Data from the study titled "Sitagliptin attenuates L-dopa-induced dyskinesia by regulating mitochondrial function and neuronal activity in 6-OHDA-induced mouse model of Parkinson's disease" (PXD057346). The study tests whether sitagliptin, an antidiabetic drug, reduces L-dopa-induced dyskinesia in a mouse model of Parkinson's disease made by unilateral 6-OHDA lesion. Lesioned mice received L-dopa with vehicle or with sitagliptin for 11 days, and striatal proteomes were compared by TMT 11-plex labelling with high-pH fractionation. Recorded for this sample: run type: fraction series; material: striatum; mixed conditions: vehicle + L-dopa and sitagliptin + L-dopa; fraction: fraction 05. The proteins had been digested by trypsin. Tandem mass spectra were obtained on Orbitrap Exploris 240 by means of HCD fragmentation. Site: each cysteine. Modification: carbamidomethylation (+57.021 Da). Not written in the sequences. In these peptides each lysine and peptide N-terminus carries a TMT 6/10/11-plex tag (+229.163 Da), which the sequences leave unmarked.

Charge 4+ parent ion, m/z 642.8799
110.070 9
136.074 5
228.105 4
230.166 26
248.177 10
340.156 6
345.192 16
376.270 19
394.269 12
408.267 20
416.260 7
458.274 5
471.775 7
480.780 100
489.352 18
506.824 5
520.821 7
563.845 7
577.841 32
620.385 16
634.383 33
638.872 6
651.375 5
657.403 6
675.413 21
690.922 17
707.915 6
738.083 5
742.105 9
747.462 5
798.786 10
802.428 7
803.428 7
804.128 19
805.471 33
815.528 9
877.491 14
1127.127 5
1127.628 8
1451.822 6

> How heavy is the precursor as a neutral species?
The value is 2567.490 Da, the product of (m/z − 1.00728) and 4.

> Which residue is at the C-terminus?
Lysine (K).

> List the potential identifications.
* DLKPQNLLIN(+0.98)ERGELK (0.99)

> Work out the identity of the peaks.
230.166 -> tag ion; 340.156 -> int. PQN; 345.192 -> b1; 376.270 -> y1; 408.267 -> b3++; 416.260 -> y5++; 458.274 -> b2; 471.775 -> y6-H2O++; 480.780 -> y6++; 489.352 -> y2; 520.821 -> b5++; 577.841 -> b6++; 634.383 -> b7++; 651.375 -> y9++; 657.403 -> y4-H2O; 675.413 -> y4; 690.922 -> b8++; 707.915 -> y10++; 742.105 -> y15+++; 747.462 -> b9++; 815.528 -> b3; 877.491 -> y13++

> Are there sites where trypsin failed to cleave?
1, after R12.

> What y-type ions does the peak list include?
y1, y2, y4, y5, y6, y9, y10, y13 and y15.

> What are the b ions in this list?
b1, b2, b3, b5, b6, b7, b8 and b9.